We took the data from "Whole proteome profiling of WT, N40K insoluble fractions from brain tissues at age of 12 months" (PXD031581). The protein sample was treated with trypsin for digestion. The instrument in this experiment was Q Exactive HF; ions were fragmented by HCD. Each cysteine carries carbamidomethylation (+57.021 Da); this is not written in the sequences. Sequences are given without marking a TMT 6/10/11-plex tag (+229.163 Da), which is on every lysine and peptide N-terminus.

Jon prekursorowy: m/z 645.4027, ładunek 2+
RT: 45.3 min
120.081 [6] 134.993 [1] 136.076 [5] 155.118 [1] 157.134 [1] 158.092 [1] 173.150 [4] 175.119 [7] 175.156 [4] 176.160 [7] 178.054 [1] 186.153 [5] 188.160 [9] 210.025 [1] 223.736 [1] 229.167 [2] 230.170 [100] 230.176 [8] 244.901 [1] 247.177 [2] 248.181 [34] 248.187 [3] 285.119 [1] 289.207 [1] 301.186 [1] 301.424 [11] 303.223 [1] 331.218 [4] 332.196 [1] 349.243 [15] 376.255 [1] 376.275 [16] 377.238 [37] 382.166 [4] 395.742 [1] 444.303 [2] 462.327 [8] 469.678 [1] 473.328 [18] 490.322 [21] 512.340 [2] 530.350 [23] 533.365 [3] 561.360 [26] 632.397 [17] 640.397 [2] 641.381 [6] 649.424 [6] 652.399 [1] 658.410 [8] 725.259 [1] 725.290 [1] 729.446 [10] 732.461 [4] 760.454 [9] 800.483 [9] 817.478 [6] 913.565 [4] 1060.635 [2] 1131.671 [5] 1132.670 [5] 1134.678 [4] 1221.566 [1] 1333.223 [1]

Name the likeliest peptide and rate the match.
{"FIAAQGPK": "confident"}

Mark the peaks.
120.081 (immonium F); 230.170 (intact tag); 349.243 (a1); 376.275 (y1); 377.238 (b1); 462.327 (a2); 473.328 (y2); 490.322 (b2); 512.340 (y3-18); 530.350 (y3); 533.365 (a3); 561.360 (b3); 632.397 (b4); 640.397 (y4-18); 641.381 (y4-17); 658.410 (y4); 729.446 (y5); 732.461 (a5); 760.454 (b5); 800.483 (y6); 817.478 (b6); 913.565 (y7)